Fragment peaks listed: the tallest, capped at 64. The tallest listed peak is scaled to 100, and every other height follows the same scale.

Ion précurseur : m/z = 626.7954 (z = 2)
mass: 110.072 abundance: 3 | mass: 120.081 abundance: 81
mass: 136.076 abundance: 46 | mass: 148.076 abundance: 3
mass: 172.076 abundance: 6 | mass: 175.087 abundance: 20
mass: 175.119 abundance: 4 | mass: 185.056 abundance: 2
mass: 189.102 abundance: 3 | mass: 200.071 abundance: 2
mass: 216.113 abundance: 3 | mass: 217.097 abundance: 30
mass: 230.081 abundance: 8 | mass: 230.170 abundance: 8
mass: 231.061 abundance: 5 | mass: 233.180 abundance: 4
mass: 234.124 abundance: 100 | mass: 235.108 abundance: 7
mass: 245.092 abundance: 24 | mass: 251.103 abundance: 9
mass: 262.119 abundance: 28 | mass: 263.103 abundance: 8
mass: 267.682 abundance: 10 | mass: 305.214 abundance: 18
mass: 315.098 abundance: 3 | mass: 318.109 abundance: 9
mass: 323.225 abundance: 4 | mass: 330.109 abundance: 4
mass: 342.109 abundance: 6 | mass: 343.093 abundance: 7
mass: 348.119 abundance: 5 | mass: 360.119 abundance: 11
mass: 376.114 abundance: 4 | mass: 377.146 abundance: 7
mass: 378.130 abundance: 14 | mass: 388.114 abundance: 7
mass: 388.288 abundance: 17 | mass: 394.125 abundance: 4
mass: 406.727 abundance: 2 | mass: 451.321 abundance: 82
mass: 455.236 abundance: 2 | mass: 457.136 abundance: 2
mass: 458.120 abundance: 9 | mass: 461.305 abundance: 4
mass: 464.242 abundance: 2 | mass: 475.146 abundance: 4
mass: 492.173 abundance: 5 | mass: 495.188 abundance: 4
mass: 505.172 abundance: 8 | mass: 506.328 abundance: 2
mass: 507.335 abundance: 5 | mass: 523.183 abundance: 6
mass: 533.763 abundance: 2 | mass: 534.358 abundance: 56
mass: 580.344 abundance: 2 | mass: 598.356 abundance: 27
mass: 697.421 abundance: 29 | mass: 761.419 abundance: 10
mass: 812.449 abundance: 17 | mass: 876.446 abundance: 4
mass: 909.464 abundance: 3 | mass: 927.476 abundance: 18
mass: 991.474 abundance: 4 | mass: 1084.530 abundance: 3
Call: NFDDYM[Oxidation]K[TMTpro]
Reliability: very high
Mods: oxidation on M6 and a TMTpro tag on K7
Molecular formula: C49[13C]7H82N10[15N]2O18S
Theoretical neutral mass: 1251.5766 Da
Intensity explained: 72%
Backbone bonds with an ion: 5 of 6
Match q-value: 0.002
Interpreted peaks: a2 = 234.124; y1 = 451.321; imm F = 120.081; y2-CH4SO = 534.358; imm Y = 136.076; y3-CH4SO = 697.421; b2 = 262.119; y2 = 598.356; b2-NH3 = 245.092; y5-CH4SO = 927.476; cleaved tag = 305.214; y4-CH4SO = 812.449; int FDD = 378.130; b3-NH3 = 360.119; y3 = 761.419; int FD = 263.103; int FD-CO = 235.108; b3 = 377.146; b4 = 492.173; int DD = 231.061; y4 = 876.446; y5 = 991.474; int DDY = 394.125; b4-NH3 = 475.146; y2-H2O = 580.344

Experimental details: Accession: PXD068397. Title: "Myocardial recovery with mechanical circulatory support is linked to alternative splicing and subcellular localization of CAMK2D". Origin (species): Homo sapiens. Protease used: trypsin. Acquired on Q Exactive HF-X. Charge deconvolution was applied to those fragments whose charge was readable.